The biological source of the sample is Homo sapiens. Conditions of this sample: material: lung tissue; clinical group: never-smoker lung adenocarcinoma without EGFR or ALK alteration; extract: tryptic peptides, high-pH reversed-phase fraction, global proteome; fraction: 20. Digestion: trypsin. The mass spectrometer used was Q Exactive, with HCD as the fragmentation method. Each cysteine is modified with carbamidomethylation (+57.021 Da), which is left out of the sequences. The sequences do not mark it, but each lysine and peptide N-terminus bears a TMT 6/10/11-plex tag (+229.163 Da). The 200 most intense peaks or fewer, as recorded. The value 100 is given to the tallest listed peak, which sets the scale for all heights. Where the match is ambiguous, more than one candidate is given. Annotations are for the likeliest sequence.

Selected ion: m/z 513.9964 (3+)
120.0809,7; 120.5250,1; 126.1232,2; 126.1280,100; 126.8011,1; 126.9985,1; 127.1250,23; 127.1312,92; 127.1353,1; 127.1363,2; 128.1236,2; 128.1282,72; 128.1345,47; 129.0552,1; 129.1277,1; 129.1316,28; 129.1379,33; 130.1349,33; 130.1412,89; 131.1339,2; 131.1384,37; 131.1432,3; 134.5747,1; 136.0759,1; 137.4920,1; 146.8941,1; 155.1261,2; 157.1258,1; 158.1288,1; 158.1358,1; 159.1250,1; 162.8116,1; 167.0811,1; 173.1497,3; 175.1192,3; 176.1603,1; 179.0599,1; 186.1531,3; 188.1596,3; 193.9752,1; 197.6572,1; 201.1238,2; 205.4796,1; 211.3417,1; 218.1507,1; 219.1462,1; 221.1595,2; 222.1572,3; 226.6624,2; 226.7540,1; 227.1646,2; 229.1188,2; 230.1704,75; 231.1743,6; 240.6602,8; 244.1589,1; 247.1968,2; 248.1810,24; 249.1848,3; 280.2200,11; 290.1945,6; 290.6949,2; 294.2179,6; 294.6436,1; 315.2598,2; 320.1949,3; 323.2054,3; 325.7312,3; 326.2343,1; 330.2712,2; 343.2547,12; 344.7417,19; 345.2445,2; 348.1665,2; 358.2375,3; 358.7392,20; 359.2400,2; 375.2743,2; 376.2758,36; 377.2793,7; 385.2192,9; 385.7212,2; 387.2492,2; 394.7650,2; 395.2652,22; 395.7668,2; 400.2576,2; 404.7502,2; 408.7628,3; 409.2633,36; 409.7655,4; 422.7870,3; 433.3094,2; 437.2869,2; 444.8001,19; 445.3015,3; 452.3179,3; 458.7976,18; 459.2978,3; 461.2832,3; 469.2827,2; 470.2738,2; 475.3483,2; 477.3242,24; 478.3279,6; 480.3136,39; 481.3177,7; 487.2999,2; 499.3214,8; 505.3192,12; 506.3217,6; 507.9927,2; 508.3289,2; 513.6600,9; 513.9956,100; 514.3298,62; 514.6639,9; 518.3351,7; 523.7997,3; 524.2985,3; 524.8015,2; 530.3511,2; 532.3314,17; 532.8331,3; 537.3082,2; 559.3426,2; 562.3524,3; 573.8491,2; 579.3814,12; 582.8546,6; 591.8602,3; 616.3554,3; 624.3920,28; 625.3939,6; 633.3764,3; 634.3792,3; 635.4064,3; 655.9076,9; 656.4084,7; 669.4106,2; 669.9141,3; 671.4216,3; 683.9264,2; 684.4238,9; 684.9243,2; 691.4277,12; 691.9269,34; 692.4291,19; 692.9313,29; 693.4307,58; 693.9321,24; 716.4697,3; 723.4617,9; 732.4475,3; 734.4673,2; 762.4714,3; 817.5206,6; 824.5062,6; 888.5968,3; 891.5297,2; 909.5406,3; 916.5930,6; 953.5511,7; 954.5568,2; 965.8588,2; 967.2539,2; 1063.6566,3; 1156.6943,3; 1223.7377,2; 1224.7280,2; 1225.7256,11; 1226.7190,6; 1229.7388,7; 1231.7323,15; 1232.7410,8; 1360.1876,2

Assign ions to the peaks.
376.2758 y1, 477.3242 y2, 624.3920 y3, 723.4617 y4, 824.5062 y5, 953.5511 y6, 294.2179 b1^2+, 716.4697 b2, 358.7392 b2^2+, 817.5206 b3, 409.2633 b3^2+, 916.5930 b4, 458.7976 b4^2+, 1063.6566 b5, 532.3314 b5^2+, 582.8546 b6^2+, 400.2576 b3-18^2+, 573.8491 b6-18^2+, 888.5968 a4, 507.9927 p-18^3+, 513.9956 p^3+, 120.0809 F immonium, 230.1704 whole tag, 126.1232 reporter ion, 126.1280 reporter ion, 127.1250 reporter ion, 127.1312 reporter ion, 127.1353 reporter ion, 127.1363 reporter ion, 128.1236 reporter ion, 128.1282 reporter ion, 128.1345 reporter ion, 129.1277 reporter ion, 129.1316 reporter ion, 129.1379 reporter ion, 130.1349 reporter ion, 130.1412 reporter ion, 131.1339 reporter ion, 131.1384 reporter ion, 131.1432 reporter ion, 231.1743 whole tag 13C, 359.2400 b2^2+ 13C, 377.2793 y1 13C, 409.7655 b3^2+ 13C, 459.2978 b4^2+ 13C, 478.3279 y2 13C, 508.3289 p-18^3+ 13C, 514.3298 p^3+ 13C, 514.6639 p^3+ 13C2, 532.8331 b5^2+ 13C, 625.3939 y3 13C, 954.5568 y6 13C

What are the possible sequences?
KETVFTK
Certainty: 99%

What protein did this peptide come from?
Small ribosomal subunit protein uS5 (RPS2, P15880), residues 257 to 263.

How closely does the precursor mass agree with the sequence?
Expected m/z 513.9953; deviation +2.1 ppm.